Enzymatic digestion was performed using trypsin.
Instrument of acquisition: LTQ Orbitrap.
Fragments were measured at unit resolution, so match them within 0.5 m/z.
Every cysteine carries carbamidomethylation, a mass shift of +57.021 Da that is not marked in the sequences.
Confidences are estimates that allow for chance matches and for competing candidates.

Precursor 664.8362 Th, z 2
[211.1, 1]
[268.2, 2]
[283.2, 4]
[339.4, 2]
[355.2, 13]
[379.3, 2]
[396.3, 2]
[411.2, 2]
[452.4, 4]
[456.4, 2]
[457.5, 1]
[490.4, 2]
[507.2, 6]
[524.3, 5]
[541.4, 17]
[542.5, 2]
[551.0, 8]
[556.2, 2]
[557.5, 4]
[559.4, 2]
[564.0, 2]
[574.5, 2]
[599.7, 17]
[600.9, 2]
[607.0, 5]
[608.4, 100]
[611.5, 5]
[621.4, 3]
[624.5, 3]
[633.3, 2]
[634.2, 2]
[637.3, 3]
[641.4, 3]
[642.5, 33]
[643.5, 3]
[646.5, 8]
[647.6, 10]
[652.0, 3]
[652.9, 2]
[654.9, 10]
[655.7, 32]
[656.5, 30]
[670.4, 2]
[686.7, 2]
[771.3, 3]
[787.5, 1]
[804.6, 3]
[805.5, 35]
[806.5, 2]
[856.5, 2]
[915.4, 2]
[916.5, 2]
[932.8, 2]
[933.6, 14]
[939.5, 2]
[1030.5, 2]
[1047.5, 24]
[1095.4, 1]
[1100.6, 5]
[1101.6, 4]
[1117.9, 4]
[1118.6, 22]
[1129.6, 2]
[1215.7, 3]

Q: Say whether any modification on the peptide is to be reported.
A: Yes. Reportable: a heavy SILAC label on R11.

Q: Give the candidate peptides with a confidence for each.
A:
1) LPANQYTWSSR[+6.0201] 0.99

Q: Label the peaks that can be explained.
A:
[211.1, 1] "?"
[268.2, 2] "y2"
[283.2, 4] "?"
[339.4, 2] "?"
[355.2, 13] "y3"
[379.3, 2] "b4-NH3"
[396.3, 2] "b4"
[411.2, 2] "?"
[452.4, 4] "?"
[456.4, 2] "?"
[457.5, 1] "?"
[490.4, 2] "?"
[507.2, 6] "?"
[524.3, 5] "?"
[541.4, 17] "y4"
[542.5, 2] "y4 13C"
[551.0, 8] "y9-H2O++"
[556.2, 2] "?"
[557.5, 4] "?"
[559.4, 2] "?"
[564.0, 2] "?"
[574.5, 2] "?"
[599.7, 17] "?"
[600.9, 2] "?"
[607.0, 5] "?"
[608.4, 100] "y10++"
[611.5, 5] "?"
[621.4, 3] "?"
[624.5, 3] "y5-H2O"
[633.3, 2] "?"
[634.2, 2] "?"
[637.3, 3] "?"
[641.4, 3] "?"
[642.5, 33] "y5"
[643.5, 3] "y5 13C"
[646.5, 8] "?"
[647.6, 10] "?"
[652.0, 3] "?"
[652.9, 2] "?"
[654.9, 10] "?"
[655.7, 32] "p-H2O++"
[656.5, 30] "?"
[670.4, 2] "?"
[686.7, 2] "?"
[771.3, 3] "?"
[787.5, 1] "y6-H2O"
[804.6, 3] "?"
[805.5, 35] "y6"
[806.5, 2] "y6 13C"
[856.5, 2] "?"
[915.4, 2] "?"
[916.5, 2] "?"
[932.8, 2] "?"
[933.6, 14] "y7"
[939.5, 2] "?"
[1030.5, 2] "?"
[1047.5, 24] "y8"
[1095.4, 1] "?"
[1100.6, 5] "y9-H2O"
[1101.6, 4] "?"
[1117.9, 4] "?"
[1118.6, 22] "y9"
[1129.6, 2] "?"
[1215.7, 3] "y10"

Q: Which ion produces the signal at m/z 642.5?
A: m/z 642.5: y5, the last 5 residues (TWSSR), charge 1+.

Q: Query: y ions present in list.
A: y2, y3, y4, y5, y6, y7, y8, y9 and y10.